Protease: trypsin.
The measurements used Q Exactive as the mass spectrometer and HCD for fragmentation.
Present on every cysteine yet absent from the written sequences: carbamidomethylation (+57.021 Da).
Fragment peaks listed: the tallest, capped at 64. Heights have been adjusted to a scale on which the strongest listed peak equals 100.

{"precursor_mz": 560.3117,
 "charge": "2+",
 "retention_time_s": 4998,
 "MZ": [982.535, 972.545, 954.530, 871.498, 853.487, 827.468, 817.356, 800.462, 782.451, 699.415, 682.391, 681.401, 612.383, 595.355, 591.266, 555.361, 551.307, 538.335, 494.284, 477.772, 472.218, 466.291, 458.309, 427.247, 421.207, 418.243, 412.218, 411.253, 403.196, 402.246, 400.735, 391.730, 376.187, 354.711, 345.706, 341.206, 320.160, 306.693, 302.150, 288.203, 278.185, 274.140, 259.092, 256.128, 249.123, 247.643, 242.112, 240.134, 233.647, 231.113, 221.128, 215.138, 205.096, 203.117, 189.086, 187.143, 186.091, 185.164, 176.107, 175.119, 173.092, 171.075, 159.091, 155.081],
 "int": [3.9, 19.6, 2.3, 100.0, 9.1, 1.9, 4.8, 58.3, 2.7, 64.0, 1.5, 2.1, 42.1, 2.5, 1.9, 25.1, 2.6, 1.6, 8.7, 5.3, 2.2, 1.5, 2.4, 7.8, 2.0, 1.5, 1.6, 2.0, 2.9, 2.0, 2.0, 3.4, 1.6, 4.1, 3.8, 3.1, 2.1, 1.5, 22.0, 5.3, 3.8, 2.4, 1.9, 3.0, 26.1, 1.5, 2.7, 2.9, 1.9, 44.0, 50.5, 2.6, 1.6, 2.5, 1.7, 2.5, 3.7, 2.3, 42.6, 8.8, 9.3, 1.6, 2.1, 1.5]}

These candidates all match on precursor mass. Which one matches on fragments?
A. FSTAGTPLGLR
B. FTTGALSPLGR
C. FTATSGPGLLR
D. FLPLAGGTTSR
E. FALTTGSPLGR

Candidate C: FTATSGPGLLR. The b and y ions that match come to 6 for A, 4 for B, 15 for C, 2 for D and 2 for E.

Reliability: almost certain, 99%
Peaks accounted for:
mz,ion
871.50,y9
699.42,y7
800.46,y8
221.13,a2
231.11,b2-H2O
612.38,y6
249.12,b2
555.36,y5
302.15,b3-H2O
972.55,y10
173.09,internal TA
853.49,y9-H2O
175.12,y1
427.25,y9-H2O++
477.77,y10-H2O++
288.20,y2
278.19,y5++
391.73,y8-H2O++
341.21,y7-H2O++
256.13,internal TAT-H2O
403.20,b4-H2O
782.45,y8-H2O
242.11,internal SGP
551.31,prec-H2O++
595.36,y6-NH3
458.31,y4
274.14,internal TAT
954.53,y10-H2O
320.16,b3
681.40,y7-H2O
421.21,b4
400.74,y8++
189.09,internal TS
171.08,internal TS-H2O
538.34,y5-NH3
155.08,internal GP
306.69,y6++
682.39,y7-NH3